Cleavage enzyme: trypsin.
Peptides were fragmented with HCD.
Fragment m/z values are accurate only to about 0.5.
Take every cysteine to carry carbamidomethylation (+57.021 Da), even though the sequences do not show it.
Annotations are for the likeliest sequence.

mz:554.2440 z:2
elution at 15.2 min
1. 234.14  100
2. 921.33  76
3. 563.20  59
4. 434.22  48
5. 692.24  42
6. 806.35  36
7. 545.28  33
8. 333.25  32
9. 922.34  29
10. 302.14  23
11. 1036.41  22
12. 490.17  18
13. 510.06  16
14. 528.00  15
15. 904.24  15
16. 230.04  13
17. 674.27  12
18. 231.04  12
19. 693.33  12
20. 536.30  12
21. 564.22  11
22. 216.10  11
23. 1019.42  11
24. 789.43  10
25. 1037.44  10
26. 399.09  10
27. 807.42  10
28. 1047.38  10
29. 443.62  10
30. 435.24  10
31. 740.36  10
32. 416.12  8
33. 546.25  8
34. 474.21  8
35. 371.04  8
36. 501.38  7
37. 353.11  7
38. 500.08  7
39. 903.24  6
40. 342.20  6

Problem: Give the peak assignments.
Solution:
mz,ion
234.14,y2
921.33,y8
563.20,y5
434.22,y4
692.24,y6
806.35,y7
545.28,prec-H2O++
333.25,y3
922.34,y8 13C
302.14,b3
1036.41,y9
528.00,b5-NH3
674.27,b6
693.33,y6 13C
564.22,y5 13C
216.10,y2-H2O
1019.42,y9-NH3
1037.44,y9 13C
399.09,b4-NH3
807.42,y7 13C
435.24,y4 13C
416.12,b4
903.24,y8-H2O

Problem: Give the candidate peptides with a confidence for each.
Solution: ADDNEETVSK, 99%

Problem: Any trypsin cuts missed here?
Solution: Missed cleavages: none.

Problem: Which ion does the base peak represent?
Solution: The ion observed at m/z 234.14 is y2. It represents the last 2 residues (SK), charge 1+.